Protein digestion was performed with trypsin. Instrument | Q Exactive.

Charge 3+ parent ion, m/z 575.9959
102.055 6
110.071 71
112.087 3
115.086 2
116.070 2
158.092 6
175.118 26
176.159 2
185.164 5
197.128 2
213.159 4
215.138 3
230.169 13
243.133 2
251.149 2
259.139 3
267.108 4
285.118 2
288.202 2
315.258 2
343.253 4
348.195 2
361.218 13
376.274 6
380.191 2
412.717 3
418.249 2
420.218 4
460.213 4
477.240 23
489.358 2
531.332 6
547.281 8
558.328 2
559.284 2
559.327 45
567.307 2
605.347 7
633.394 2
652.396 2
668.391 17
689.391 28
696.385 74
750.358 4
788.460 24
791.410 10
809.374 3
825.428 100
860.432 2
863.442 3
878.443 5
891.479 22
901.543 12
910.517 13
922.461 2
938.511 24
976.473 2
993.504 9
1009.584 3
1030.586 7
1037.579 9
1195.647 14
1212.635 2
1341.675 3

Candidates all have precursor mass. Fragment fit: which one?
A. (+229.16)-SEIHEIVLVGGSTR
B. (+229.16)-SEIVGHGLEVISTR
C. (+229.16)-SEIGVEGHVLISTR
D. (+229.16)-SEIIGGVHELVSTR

A
Matching the b and y ions to the spectrum gives 12 for A, 2 for B, 2 for C and 2 for D.

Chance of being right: 0.99
Annotated peaks:
ion	m/z
imm. E	102.055
imm. H	110.071
imm. R-NH3	112.087
y1-NH3	158.092
y1	175.118
int IV-CO	185.164
int IV	213.159
int EI-CO	215.138
cleaved tag	230.169
int EI	243.133
int IH	251.149
y2-NH3	259.139
int HE	267.108
int EIH	380.191
a2	418.249
y4	420.218
y5-NH3	460.213
y5	477.240
a3	531.332
y6-NH3	559.284
b3	559.327
a4	668.391
y7	689.391
b4	696.385
y8	788.460
b5	825.428
y9	901.543
a6	910.517
b6	938.511
a7	1009.584
y10	1030.586
b7	1037.579